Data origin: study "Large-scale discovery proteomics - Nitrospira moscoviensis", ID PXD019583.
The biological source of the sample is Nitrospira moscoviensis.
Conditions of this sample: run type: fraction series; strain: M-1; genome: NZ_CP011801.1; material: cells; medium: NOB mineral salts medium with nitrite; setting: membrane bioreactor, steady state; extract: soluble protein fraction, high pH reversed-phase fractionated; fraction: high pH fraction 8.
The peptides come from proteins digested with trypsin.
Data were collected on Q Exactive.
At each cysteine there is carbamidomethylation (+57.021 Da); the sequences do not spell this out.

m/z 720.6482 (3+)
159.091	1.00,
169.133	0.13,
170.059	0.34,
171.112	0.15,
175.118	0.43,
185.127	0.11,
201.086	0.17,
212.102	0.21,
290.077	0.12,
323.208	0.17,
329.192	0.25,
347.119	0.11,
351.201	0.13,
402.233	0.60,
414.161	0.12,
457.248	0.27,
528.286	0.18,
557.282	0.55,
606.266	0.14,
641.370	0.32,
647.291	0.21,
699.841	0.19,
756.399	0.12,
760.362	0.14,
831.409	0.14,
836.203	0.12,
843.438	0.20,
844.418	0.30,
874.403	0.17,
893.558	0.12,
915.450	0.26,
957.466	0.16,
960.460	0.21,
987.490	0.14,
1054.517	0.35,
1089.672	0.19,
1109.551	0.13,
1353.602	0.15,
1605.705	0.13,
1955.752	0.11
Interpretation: WCEAFLDEGHATWPMPGR
Confidence in the match: 0.90
Modifications: only the fixed ones
Chemical formula: C97H134N26O27S2
Calculated monoisotopic mass: 2158.9353 Da
Explained intensity: 35%
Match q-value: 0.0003
Protein match: Probable inorganic carbon transporter subunit DabA (dabA, A0A0K2GK39)
Taxon: Nitrospira moscoviensis
Measured neutral mass: 2158.923 Da
Peaks accounted for:
175.118 y1
329.192 y3
557.282 y5
844.418 y7
915.450 y8
1109.551 y10
1353.602 y12
347.119 b2
159.091 Imm-W